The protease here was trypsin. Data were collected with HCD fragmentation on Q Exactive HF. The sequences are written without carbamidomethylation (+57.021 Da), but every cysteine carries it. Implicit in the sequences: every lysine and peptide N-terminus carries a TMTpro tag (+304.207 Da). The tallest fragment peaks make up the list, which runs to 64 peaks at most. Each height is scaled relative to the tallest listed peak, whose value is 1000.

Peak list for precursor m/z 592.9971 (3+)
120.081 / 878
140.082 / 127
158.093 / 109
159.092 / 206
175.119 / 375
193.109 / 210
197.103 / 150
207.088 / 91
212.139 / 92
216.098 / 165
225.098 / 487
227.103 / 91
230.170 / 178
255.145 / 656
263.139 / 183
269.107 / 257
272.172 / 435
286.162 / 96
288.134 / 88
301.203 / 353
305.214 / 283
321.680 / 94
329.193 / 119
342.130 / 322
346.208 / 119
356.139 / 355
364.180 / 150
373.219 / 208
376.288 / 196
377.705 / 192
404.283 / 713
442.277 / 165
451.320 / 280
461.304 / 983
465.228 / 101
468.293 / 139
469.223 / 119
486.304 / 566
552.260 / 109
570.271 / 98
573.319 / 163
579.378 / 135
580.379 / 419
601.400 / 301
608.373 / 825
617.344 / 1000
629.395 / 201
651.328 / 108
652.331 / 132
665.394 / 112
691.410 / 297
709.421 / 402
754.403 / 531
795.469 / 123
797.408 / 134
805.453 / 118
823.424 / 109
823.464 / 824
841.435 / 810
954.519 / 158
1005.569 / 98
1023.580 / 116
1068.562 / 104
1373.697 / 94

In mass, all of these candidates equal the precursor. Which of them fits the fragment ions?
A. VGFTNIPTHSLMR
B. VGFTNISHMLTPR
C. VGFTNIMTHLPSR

The answer is VGFTNISHMLTPR, option B. Matched b and y ion counts: 10 for A, 17 for B and 10 for C.

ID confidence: 0.99
Ion assignments:
175.119 → y1 +R
272.172 → y2 +P
373.219 → y3 +T
486.304 → y4 +L
617.344 → y5 +M
754.403 → y6 +H
377.705 → y6^2
841.435 → y7 +S
954.519 → y8 +I
1068.562 → y9 +N
1373.697 → y12 +GFT
404.283 → b1 +V
461.304 → b2 +G
608.373 → b3 +F
709.421 → b4 +T
823.464 → b5 +N
1023.580 → b7 +IS
158.093 → y1-NH3
255.145 → y2-NH3
468.293 → y4-H2O
823.424 → y7-H2O
691.410 → b4-H2O
805.453 → b5-H2O
1005.569 → b7-H2O
376.288 → a1
580.379 → a3
795.469 → a5
197.103 → internal SH-CO
207.088 → internal SH-H2O
216.098 → internal TN
225.098 → internal SH
269.107 → internal HM
356.139 → internal SHM
469.223 → internal ISHM
120.081 → imm. F
305.214 → intact tag